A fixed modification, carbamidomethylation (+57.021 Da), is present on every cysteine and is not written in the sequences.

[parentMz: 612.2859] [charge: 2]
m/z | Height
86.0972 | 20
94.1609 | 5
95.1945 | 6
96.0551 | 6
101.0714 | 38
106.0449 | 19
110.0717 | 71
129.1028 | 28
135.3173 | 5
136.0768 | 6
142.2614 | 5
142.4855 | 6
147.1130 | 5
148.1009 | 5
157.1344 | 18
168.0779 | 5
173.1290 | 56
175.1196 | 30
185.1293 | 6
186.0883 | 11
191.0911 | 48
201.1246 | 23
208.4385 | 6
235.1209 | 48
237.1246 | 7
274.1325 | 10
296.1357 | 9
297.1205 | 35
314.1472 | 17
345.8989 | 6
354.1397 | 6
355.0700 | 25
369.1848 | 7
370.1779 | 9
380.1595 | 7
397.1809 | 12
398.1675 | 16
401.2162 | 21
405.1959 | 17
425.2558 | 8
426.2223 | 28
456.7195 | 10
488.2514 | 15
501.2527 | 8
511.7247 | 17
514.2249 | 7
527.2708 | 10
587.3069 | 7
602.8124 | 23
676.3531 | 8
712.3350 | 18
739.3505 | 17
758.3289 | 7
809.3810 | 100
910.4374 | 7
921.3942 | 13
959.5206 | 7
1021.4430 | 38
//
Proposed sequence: QGQTPPTHTAAD, probability 90%
Modifications: none | Monoisotopic mass: 1222.5578 Da | Mass error: -0.5 ppm | Share of listed intensity explained: 36% | Backbone bonds with an ion: 5 of 11 | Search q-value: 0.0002 | From protein: Sodium Bile acid symporter family protein (SRIMR7_31790, A0ABY3ZBE7) | Position in protein: 331-342
Assignments:
mz,ion
809.3810,y8
110.0717,imm H
101.0714,a1
297.1205,b3-NH3
712.3350,y7
405.1959,y8^2
314.1472,b3
398.1675,b4-NH3
397.1809,b4-H2O
186.0883,b2
296.1357,b3-H2O
501.2527,b10-H2O^2
514.2249,y5
910.4374,y9
168.0779,b2-H2O

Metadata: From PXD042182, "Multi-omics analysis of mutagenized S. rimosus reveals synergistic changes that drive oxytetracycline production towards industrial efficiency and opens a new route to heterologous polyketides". Organism(s): Streptomyces rimosus subsp. rimosus. Sample conditions: material: cells. Digestion: trypsin. Data acquired on Q Exactive HF. The software merged each recognised isotope cluster into one peak at charge 1.